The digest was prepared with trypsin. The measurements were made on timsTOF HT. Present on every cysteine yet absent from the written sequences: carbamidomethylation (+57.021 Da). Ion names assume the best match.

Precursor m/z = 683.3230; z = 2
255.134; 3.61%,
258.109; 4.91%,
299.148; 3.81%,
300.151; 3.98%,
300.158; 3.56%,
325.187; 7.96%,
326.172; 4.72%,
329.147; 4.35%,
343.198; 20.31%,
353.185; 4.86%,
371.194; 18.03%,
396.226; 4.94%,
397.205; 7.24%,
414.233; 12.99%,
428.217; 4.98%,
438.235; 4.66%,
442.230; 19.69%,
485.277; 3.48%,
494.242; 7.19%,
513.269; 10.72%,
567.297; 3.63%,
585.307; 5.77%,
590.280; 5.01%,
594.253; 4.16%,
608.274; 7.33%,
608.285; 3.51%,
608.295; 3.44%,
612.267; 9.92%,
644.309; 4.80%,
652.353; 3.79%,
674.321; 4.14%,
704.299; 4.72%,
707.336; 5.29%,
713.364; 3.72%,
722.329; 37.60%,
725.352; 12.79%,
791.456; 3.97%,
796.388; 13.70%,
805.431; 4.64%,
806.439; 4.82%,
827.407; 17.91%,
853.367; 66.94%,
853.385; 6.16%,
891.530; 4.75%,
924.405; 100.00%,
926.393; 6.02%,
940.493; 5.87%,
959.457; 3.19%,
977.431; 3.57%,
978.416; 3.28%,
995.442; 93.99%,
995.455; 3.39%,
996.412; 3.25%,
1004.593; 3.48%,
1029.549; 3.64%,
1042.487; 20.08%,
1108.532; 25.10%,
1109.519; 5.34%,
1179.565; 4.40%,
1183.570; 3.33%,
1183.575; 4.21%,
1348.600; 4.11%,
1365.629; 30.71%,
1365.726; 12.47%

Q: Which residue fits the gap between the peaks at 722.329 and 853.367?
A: Observed 131.038, residue mass 131.040, matched to methionine (M).

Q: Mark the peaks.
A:
y_4: 494.24
y_5 +N: 608.29
y_6 +N: 722.33
y_7 +M: 853.37
y_8 +A: 924.41
y_9 +A: 995.44
y_10 +L: 1108.53
y_11 +A: 1179.57
y_11++: 590.28
b_3 +AN(deam)A: 258.11
b_4 +L: 371.19
b_5 +A: 442.23
b_6 +A: 513.27
b_7 +M: 644.31
y_9-H2O: 977.43
y_9-NH3: 978.42
b_4-H2O: 353.19
a_4: 343.20
a_5: 414.23
a_6: 485.28
p: 1365.63
int. N(deam)AL: 300.16

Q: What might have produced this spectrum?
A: AN(deam)ALAAMNNSMTR (0.98)

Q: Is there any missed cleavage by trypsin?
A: The peptide contains none.

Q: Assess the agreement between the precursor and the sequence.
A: With a calculated m/z of 683.3161, the error comes to +10.1 ppm.

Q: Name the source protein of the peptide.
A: T9SS C-terminal target domain-containing protein (D1632_11050, A0A3M7LD22), residues 219 to 231; the same sequence is also encoded elsewhere (other genes: 1).

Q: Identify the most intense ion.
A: The peak at m/z 924.405 is y_8: the last 8 residues (AMNNSMTR), charge 1+.